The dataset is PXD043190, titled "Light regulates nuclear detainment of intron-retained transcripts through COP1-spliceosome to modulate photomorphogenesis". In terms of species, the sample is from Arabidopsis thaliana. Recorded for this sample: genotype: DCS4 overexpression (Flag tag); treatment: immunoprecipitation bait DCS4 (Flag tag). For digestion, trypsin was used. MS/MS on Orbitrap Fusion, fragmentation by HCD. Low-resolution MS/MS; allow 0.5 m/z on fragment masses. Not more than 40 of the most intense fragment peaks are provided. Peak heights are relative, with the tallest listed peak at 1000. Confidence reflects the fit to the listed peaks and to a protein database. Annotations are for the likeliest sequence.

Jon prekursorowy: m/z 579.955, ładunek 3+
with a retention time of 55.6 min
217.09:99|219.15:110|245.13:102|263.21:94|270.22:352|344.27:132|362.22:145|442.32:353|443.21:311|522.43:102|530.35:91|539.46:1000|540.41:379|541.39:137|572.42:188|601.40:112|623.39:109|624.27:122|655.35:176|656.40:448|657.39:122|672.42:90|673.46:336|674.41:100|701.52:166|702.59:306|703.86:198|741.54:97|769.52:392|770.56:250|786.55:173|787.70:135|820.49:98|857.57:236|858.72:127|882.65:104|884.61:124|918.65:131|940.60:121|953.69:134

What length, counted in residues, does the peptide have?
It has 15 residues.

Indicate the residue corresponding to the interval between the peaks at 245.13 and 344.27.
The residue matching the gap of 99.14 is valine (V), residue mass 99.07.

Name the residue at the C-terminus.
Arginine, written R.

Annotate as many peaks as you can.
442.32 y4 | 539.46 y5 | 270.22 y5^2+ | 702.59 y6 | 918.65 y8 | 245.13 b2 | 344.27 b3 | 572.42 b5 | 673.46 b6 | 820.49 b7 | 522.43 y5-17 | 655.35 b6-18 | 540.41 y5 isotope | 674.41 b6 isotope

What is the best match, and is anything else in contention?
1) PM(+15.99)VVETFSEYPPLGR - confident, 99%